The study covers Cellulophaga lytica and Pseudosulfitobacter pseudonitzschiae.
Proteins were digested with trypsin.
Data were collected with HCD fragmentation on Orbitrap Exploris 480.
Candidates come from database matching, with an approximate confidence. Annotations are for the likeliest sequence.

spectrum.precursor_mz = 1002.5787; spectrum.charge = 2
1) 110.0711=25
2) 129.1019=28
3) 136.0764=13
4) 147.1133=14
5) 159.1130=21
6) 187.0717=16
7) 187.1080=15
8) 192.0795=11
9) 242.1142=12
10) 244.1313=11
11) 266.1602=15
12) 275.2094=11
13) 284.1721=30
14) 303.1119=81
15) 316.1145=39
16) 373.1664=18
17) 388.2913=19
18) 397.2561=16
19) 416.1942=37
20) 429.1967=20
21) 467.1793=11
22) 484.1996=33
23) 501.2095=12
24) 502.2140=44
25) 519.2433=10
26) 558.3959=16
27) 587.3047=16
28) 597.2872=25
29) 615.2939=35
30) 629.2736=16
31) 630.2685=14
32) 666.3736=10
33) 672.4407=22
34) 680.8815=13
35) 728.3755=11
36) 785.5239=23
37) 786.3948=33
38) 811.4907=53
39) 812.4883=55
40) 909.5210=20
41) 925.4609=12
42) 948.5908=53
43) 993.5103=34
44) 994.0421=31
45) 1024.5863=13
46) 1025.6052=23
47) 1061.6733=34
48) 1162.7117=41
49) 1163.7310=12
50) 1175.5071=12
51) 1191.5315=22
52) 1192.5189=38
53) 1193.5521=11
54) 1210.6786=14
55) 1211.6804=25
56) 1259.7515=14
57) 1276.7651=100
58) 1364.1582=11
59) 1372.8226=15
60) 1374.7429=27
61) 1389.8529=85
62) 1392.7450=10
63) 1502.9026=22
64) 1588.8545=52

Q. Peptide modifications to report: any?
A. No, there is none to report.

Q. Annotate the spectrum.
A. 147.1133 y1+ +K, 275.2094 y2+ +K, 388.2913 y3+ +I, 558.3959 y5+ +GI, 672.4407 y6+ +N, 785.5239 y7+ +L, 948.5908 y8+ +Y, 1061.6733 y9+ +L, 1162.7117 y10+ +T, 1276.7651 y11+ +N, 1389.8529 y12+ +I, 1502.9026 y13+ +I, 909.5210 y16++ +GEE, 187.1080 b2+ +SV, 244.1313 b3+ +G, 373.1664 b4+ +E, 502.2140 b5+ +E, 615.2939 b6+ +I, 728.3755 b7+ +I, 129.1019 y1-H2O+, 1259.7515 y11-NH3+, 1372.8226 y12-NH3+, 484.1996 b5-H2O+, 597.2872 b6-H2O+, 925.4609 b9-H2O+, 159.1130 a2+, 587.3047 a6+, 994.0421 parent-NH3++, 187.0717 internal-GE, 316.1145 internal-GEE, 429.1967 internal-GEEI, 136.0764 immonium Y

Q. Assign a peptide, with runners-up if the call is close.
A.
1. SVGEEIINTLYLNGIIKK (confidence 99%)